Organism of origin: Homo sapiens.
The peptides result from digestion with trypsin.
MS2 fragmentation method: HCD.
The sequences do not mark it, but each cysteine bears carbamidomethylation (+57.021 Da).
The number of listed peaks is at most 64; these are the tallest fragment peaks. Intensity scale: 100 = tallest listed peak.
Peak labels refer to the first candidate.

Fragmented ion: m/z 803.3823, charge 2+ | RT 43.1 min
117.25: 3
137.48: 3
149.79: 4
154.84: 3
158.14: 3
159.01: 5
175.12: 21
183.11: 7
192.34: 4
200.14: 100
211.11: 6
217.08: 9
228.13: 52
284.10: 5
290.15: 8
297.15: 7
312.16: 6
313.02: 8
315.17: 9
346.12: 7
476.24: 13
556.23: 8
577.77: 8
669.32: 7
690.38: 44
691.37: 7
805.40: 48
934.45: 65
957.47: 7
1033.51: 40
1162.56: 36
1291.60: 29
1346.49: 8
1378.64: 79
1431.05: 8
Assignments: y1 (175.12) | y2 (290.15) | y4 (476.24) | y6 (690.38) | y7 (805.40) | y8 (934.45) | y9 (1033.51) | y10 (1162.56) | y11 (1291.60) | y12 (1378.64) | b2 (228.13) | b3 (315.17) | b2-NH3 (211.11) | b3-H2O (297.15) | b5-NH3 (556.23) | a2 (200.14) | internal-SE (217.08) | internal-SEE (346.12)
Top candidate: NLSEEVEN[Deamidated]TISVDR 99%
Modified residues: deamidation on N8; Mass error: -1.8 ppm; Cleavages seen: 10 of 13; Protein match: Calpain-3 (CAPN3, P20807); Location: 579-592; Organism: Homo sapiens; Measured neutral mass: 1604.750 Da; Residues the ladder does not order: N1-L2, T9-I10, S11-V12